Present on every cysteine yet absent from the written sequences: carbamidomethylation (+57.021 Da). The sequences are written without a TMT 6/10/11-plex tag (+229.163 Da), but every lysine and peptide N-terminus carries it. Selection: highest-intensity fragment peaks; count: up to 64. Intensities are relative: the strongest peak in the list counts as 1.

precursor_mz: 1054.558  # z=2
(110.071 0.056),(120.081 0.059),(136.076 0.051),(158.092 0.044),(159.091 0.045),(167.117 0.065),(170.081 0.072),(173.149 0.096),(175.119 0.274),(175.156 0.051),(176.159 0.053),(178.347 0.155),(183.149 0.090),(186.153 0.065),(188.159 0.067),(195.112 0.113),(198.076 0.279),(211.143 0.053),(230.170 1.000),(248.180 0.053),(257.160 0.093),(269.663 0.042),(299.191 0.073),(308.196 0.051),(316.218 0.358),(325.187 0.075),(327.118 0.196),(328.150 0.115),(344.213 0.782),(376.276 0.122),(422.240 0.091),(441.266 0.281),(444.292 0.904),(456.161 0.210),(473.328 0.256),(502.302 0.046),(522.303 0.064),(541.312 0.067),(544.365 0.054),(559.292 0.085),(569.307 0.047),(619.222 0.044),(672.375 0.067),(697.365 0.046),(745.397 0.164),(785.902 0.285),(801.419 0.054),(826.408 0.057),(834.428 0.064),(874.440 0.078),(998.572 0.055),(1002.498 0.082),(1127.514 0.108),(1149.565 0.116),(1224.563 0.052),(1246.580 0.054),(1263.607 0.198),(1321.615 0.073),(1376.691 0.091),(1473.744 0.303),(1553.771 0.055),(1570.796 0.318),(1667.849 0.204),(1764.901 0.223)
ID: NPPPPINFQEWDGLVR - confident
Modified residues: only the fixed ones | Calculated mass: 2107.1054 Da | Matched intensity: 71% | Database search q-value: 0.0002 | Neutral mass: 2107.101 Da | Order not shown by the fragments: W11-D12, G13-V15
Annotated peaks:
m/z 230.170: tag ion
m/z 444.292: y_4
m/z 344.213: b_1
m/z 316.218: a_1
m/z 1570.796: y_13
m/z 1473.744: y_12
m/z 785.902: y_13(2+)
m/z 441.266: b_2
m/z 175.119: y_1
m/z 1764.901: y_15
m/z 1667.849: y_14
m/z 1263.607: y_10
m/z 745.397: y_6
m/z 1149.565: y_9
m/z 195.112: PP internal
m/z 257.160: y_2-NH3
m/z 1376.691: y_11
m/z 422.240: PPIN internal
m/z 183.149: PI-CO internal
m/z 1002.498: y_8
m/z 874.440: y_7
m/z 325.187: PIN internal
m/z 541.312: y_5-H2O
m/z 167.117: PP-CO internal
m/z 834.428: y_14(2+)
m/z 120.081: Imm-F
m/z 1553.771: y_13-NH3
m/z 1246.580: y_10-NH3
m/z 211.143: PI internal
m/z 308.196: PPI internal
m/z 569.307: PPINF internal
m/z 502.302: PPPPI internal
m/z 697.365: PPINFQ internal
m/z 159.091: Imm-W
m/z 158.092: y_1-NH3

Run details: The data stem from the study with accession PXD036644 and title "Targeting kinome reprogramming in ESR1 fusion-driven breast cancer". Species listed for the study: Homo sapiens and Mus musculus. Recorded for this sample: material: patient-derived xenograft tumor; clinical group: ER-positive breast cancer; fraction: 04. Proteins were cut into peptides with trypsin. The peptide ions were fragmented by HCD; the mass spectrometer was LTQ Orbitrap.